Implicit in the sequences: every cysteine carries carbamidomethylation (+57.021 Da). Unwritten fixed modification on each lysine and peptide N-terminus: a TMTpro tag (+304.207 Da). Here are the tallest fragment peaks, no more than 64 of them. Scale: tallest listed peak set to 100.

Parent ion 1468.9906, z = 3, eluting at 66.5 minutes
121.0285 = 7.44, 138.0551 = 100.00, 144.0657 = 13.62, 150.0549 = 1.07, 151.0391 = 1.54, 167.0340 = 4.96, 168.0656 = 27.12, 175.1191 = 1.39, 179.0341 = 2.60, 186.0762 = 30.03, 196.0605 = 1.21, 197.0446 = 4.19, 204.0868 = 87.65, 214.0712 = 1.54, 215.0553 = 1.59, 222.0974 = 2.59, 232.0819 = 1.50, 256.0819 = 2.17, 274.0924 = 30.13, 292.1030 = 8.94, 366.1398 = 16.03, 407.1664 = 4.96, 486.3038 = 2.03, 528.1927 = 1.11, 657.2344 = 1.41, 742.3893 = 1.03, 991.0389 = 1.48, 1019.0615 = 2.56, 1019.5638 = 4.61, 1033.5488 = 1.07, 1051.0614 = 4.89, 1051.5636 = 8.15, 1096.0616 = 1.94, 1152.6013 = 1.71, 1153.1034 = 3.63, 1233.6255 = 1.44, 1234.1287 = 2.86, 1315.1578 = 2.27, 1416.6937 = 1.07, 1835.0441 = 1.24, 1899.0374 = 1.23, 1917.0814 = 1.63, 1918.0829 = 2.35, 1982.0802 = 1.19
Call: M[Oxidation]IENGSLSFLPTLR carrying about 2507 Da of N-glycan of unsettled composition 0.90
Explained peaks:
oxonium HexNAc fragment 138.0551
oxonium HexNAc fragment 144.0657
oxonium HexNAc-2H2O 168.0656
y1 175.1191
oxonium HexNAc-H2O 186.0762
oxonium HexNAc 204.0868
oxonium NeuAc-H2O 274.0924
oxonium NeuAc 292.1030
oxonium HexHexNAc 366.1398
y4 486.3038
oxonium Hex2HexNAc 528.1927
oxonium HexHexNAcNeuAc 657.2344
Y1++ 1051.0614
Y1++ iso1 1051.5636
b8 1152.6013
Y3++ 1233.6255
Y3++ iso1 1234.1287

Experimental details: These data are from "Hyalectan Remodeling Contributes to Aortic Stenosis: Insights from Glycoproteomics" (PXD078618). Sample: Homo sapiens. Glycoproteomic profiling of human aortic valve leaflets to study extracellular matrix and proteoglycan (hyalectan) remodeling in calcific aortic valve disease. Control valves from transplant donors were compared with noncalcified and calcified regions of diseased valves, multiplexed by TMTpro labelling with a pooled reference channel. Conditions of this sample: material: aortic valve leaflet; extract: guanidine HCl extract, glycopeptide enriched (HILIC-Z); multiplexed groups: control valve, noncalcified and calcified regions of diseased valve, pooled reference. Digest: trypsin. These are HCD spectra acquired on Orbitrap Ascend.